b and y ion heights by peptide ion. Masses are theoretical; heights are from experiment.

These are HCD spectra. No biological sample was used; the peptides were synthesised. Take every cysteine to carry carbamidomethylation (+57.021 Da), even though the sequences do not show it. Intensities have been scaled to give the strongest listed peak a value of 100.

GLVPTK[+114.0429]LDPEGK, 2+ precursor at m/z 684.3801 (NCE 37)
* (147.113,6) (y1)
* (171.113,39) (b2)
* (204.134,37) (y2)
* (270.181,5) (b3)
* (333.177,6) (y3)
* (430.230,100) (y4)
* (450.743,2) (y7^2)
* (501.267,4) (y8^2)
* (545.257,16) (y5)
* (549.793,31) (y9^2)
* (599.327,1) (y10^2)
* (658.341,16) (y6)
* (900.479,12) (y7)
* (1001.526,16) (y8)
* (1098.579,41) (y9)
* (1197.647,1) (y10)

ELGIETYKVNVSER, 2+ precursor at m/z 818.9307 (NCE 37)
* (175.119,40) (y1)
* (243.134,29) (b2)
* (300.155,69) (b3)
* (304.162,6) (y2)
* (391.194,24) (y3)
* (413.239,8) (b4)
* (416.238,10) (y7^2)
* (490.262,16) (y4)
* (497.769,7) (y8^2)
* (542.282,3) (b5)
* (548.293,9) (y9^2)
* (604.305,74) (y5)
* (612.815,13) (y10^2)
* (669.357,6) (y11^2)
* (697.867,20) (y12^2)
* (703.373,99) (y6)
* (754.409,7) (y13^2)
* (831.468,91) (y7)
* (994.532,73) (y8)
* (1033.556,1) (b9)
* (1095.579,94) (y9)
* (1224.622,100) (y10)
* (1337.706,7) (y11)
* (1394.727,25) (y12)

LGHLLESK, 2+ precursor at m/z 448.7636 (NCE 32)
* (147.113,29) (y1)
* (171.113,7) (b2)
* (234.145,100) (y2)
* (308.172,87) (b3)
* (363.187,16) (y3)
* (363.711,88) (y6^2)
* (392.222,67) (y7^2)
* (421.256,32) (b4)
* (476.271,44) (y4)
* (534.340,15) (b5)
* (589.356,65) (y5)
* (663.382,15) (b6)
* (726.414,12) (y6)
* (750.414,3) (b7)
* (783.436,28) (y7)

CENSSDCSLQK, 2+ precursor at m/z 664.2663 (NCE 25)
* (147.113,27) (y1)
* (275.171,24) (y2)
* (290.081,63) (b2)
* (388.255,9) (y3)
* (404.123,38) (b3)
* (475.287,13) (y4)
* (491.155,22) (b4)
* (519.730,2) (y9^2)
* (635.318,26) (y5)
* (693.214,7) (b6)
* (750.345,26) (y6)
* (837.377,59) (y7)
* (924.409,54) (y8)
* (1038.452,100) (y9)
* (1053.361,8) (b9)
* (1167.495,7) (y10)
* (1181.420,8) (b10)